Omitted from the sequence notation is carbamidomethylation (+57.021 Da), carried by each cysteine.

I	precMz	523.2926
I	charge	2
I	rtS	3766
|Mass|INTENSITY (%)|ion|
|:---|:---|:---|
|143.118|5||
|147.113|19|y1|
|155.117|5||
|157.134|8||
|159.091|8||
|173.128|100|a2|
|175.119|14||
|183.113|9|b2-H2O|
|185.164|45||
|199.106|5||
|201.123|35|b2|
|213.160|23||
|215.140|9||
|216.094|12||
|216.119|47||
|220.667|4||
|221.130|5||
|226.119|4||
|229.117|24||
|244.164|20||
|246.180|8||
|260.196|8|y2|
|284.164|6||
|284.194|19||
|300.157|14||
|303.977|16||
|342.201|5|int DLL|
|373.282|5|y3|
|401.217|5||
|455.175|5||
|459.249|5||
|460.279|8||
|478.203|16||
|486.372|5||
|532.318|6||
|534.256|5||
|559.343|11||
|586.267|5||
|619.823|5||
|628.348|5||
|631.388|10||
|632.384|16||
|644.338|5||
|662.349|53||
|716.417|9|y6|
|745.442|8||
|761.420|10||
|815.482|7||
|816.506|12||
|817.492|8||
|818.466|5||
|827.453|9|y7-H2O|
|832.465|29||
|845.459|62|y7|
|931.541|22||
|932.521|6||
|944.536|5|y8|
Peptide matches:
1) TVEDDLLLK - 99%
Modified residues: none | Monoisotopic mass: 1044.5703 Da | Precursor mass error: +0.3 ppm | Protein: FRA10A associated CGG repeat 1 (FRA10AC1, A0A3Q1N0H8) | Position in protein: 35-43 | Species: Bos taurus | Stretches of unproven order: D4-L6

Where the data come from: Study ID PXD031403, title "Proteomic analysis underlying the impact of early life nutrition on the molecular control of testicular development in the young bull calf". Taxonomy: Bos taurus. Sample details: material: testes parenchyma. The protease used was trypsin. Data were collected with HCD fragmentation on Q Exactive.